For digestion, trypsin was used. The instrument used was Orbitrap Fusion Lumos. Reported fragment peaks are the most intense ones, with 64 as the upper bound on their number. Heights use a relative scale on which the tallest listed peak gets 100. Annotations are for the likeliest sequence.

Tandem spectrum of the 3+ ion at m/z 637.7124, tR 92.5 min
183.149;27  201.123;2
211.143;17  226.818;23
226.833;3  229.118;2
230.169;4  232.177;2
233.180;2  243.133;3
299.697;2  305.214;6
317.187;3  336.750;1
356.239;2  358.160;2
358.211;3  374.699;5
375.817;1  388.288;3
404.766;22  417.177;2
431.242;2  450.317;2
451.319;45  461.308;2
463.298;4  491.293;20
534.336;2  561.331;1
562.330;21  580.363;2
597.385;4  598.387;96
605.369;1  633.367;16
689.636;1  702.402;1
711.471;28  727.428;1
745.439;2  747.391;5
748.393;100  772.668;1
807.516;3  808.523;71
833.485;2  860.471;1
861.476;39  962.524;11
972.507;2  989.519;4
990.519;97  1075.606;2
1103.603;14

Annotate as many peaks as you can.
y1+ +K(tmtpro) (451.319) | y2+ +F (598.387) | y2++ (299.697) | y3+ +L (711.471) | y3++ (356.239) | y4+ +P (808.523) | y4++ (404.766) | y5++ +I (461.308) | b1+ +(tmtpro)-W (491.293) | b2+ +A (562.330) | b3+ +A (633.367) | b4+ +D (748.393) | b5+ +L (861.476) | b6+ +E (990.519) | b7+ +I (1103.603) | y10-NH3++ (702.402) | b6-H2O+ (972.507) | a1+ (463.298) | a2+ (534.336) | a3+ (605.369) | a5+ (833.485) | a6+ (962.524) | a7+ (1075.606) | internal IP-CO (183.149) | internal DL-CO (201.123) | internal IP (211.143) | internal DL (229.118) | internal LE (243.133) | internal DLE (358.160) | internal PLF (358.211) | intact tag (305.214)

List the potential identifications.
(tmtpro)-WAADLEIPLFK(tmtpro)
Chance of being right: 0.99
Lower-ranked matches: n/a

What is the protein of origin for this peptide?
Microcin C7 self-immunity protein (mccF, Q6MLQ7), residues 261 to 271.

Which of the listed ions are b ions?
b1, b2, b3, b4, b5, b6 and b7.

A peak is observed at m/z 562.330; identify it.
At m/z 562.330 the ion is b2+, which denotes the first 2 residues (WA), charge 1+.